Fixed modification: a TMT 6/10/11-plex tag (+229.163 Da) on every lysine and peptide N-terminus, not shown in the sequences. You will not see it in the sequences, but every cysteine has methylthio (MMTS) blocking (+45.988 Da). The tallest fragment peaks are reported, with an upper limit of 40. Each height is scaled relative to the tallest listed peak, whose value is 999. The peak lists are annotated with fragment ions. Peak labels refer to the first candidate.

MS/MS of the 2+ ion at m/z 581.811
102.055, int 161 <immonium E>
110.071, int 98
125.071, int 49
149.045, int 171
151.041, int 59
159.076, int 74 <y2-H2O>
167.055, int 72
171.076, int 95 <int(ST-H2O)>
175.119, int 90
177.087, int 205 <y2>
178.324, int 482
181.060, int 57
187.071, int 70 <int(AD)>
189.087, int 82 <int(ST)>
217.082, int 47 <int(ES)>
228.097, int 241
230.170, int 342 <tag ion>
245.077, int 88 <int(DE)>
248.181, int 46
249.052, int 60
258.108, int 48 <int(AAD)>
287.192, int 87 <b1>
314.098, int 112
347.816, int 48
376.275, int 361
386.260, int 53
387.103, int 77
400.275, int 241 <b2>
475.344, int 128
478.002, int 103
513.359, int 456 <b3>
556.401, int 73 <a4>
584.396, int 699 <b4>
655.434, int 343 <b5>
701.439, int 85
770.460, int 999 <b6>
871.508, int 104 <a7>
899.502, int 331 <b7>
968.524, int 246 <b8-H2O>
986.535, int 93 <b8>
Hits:
  GILAADESTG 0.99
Elemental formula: C46[13C]4H84N11[15N]O19; Theoretical neutral mass: 1161.6080 Da; Explained intensity: 67%; Precursor neutral mass: 1161.607 Da

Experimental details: The sample was sourced from Mus musculus. Conditions of this sample: strain: C57BL/6J; material: quadriceps muscle; extract: TiO2 phosphopeptide enrichment (acetyl-lysine flow-through); sex: male; mixed groups: young, aged, aged + Corylin, pooled reference. Digestion of the proteins employed trypsin. These spectra were measured on Orbitrap Fusion Lumos.